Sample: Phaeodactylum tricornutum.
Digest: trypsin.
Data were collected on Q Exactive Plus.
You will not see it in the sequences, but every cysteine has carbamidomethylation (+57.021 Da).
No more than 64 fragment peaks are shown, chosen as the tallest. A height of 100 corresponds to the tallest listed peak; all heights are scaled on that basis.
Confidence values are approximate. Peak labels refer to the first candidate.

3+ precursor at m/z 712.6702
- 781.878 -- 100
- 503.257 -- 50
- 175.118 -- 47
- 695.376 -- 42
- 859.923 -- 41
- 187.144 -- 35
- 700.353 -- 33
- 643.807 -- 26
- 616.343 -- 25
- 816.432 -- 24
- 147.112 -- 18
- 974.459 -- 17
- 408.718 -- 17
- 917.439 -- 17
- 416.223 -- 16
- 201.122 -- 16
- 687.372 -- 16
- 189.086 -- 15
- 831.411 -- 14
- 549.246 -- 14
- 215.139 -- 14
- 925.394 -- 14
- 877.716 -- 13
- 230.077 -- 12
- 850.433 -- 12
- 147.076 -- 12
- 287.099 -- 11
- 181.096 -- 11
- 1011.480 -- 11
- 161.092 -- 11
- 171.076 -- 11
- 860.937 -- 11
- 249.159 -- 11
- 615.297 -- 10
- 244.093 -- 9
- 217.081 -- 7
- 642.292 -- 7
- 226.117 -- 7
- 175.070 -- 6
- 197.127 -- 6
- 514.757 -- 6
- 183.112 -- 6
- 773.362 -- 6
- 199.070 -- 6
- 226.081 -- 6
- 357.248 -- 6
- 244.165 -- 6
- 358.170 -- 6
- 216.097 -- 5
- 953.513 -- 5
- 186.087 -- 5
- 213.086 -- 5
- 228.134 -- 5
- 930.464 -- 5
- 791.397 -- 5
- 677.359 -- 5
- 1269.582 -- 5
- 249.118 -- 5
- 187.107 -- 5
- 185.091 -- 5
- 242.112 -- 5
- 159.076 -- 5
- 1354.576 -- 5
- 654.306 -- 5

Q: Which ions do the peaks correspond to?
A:
175.118: y1 +R
816.432: y6
408.718: y6++
514.757: y8++ +PD
615.297: y10++ +SN
643.807: y11++ +G
700.353: y12++ +L
781.878: y13++ +Y
831.411: y14++ +V
859.923: y15++ +G
917.439: y16++ +D
974.459: y17++ +N
189.086: b2 +TS
1011.480: y8-NH3
1269.582: y11-NH3
773.362: y13-NH3++
171.076: b2-H2O
161.092: a2
185.091: internal PD-CO
213.086: internal PD
216.097: internal NE-CO
226.081: internal NE-H2O
228.134: internal LN
230.077: internal ND
244.093: internal NE
287.099: internal NDG

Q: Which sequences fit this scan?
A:
1. TSNDGVYLGSNPDLNEERR, 99%

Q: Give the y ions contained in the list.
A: y1, y6, y8, y10, y11, y12, y13, y14, y15, y16 and y17.

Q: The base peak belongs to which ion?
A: The identity of the m/z 781.878 peak is y13++: the last 13 residues (YLGSNPDLNEERR), charge 2+.

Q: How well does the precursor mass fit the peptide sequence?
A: Compared with the calculated m/z (712.6699), the error amounts to +0.4 ppm.

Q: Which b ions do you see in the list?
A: b2.